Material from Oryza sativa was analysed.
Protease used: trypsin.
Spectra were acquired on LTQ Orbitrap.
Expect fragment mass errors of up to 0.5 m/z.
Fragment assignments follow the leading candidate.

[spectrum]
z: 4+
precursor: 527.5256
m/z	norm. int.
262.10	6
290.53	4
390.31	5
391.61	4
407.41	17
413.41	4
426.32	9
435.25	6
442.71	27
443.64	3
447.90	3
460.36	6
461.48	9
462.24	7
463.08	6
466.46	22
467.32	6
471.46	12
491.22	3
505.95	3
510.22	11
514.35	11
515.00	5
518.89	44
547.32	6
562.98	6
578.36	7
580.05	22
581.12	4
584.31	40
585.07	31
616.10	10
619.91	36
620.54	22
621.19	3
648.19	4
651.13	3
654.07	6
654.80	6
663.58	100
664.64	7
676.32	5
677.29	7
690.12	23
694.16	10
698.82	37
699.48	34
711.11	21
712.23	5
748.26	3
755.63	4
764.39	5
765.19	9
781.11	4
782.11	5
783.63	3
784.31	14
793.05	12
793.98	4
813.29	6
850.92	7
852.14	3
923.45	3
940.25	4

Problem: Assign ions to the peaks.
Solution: 663.58 -> y11++ | 698.82 -> y12++ | 619.91 -> y10++ | 442.71 -> y11+++ | 690.12 -> y12-H2O++ | 466.46 -> y12+++ | 580.05 -> b5 | 711.11 -> b6 | 407.41 -> y6++ | 793.05 -> y14++ | 510.22 -> y13+++ | 694.16 -> b6-NH3 | 616.10 -> y16+++ or b16-H2O+++ | 262.10 -> b2 | 547.32 -> y4 | 712.23 -> b6 isotope | 676.32 -> y5 | 581.12 -> b5 isotope

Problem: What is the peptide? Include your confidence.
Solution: FNNFGMASALIQHEFRPK
ID confidence: 0.99
Alternatives: n/a

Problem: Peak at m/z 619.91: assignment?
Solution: m/z 619.91 represents y10++, namely the last 10 residues (ALIQHEFRPK), charge 2+.

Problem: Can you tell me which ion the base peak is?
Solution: m/z 663.58: y11++, the last 11 residues (SALIQHEFRPK), charge 2+.